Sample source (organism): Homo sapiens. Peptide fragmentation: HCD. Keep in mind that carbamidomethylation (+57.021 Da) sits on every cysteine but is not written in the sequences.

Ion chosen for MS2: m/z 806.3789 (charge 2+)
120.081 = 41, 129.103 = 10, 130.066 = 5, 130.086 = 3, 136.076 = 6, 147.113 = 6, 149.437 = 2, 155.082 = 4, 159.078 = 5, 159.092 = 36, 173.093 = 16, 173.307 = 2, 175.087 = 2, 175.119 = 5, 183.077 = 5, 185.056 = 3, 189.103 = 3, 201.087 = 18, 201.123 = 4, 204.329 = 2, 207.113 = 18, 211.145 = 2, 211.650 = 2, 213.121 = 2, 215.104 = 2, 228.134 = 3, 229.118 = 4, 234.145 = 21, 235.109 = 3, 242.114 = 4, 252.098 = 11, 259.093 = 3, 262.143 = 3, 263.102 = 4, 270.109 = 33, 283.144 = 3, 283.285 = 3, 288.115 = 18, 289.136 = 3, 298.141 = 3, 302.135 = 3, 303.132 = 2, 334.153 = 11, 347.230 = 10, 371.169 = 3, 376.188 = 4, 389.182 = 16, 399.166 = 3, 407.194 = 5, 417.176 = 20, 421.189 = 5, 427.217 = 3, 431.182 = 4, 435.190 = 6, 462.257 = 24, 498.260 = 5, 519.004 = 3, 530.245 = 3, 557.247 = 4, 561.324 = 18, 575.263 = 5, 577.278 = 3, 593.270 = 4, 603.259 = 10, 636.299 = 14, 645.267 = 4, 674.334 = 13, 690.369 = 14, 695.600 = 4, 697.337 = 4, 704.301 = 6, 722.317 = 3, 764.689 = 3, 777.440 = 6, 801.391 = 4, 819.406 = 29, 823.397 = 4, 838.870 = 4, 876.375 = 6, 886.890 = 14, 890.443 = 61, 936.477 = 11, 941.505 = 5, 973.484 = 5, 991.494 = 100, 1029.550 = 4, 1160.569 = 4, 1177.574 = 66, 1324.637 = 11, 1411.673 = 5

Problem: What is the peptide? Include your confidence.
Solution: EASFWTAEEVDLSK 99%

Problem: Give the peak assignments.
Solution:
m/z 120.081: F immonium
m/z 129.103: y1-H2O
m/z 130.086: y1-NH3
m/z 147.113: y1
m/z 159.078: internal-AS
m/z 159.092: W immonium
m/z 173.093: a2
m/z 183.077: b2-H2O
m/z 201.087: b2
m/z 201.123: internal-LS
m/z 207.113: internal-SF-CO
m/z 215.104: internal-VD
m/z 229.118: internal-EV
m/z 234.145: y2
m/z 235.109: internal-SF
m/z 259.093: internal-EE
m/z 270.109: b3-H2O
m/z 288.115: b3
m/z 302.135: internal-TAE
m/z 334.153: internal-FW
m/z 347.230: y3
m/z 407.194: a4
m/z 417.176: b4-H2O
m/z 421.189: internal-SFW
m/z 435.190: b4
m/z 462.257: y4
m/z 561.324: y5
m/z 603.259: b5-H2O
m/z 690.369: y6
m/z 697.337: y12-H2O^2
m/z 704.301: b6-H2O
m/z 722.317: b6
m/z 801.391: y7-H2O
m/z 819.406: y7
m/z 890.443: y8
m/z 973.484: y9-H2O
m/z 991.494: y9
m/z 1177.574: y10
m/z 1324.637: y11
m/z 1411.673: y12

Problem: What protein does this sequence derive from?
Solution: Ribonucleoside-diphosphate reductase subunit M2 (RRM2, P31350), residues 98 to 111.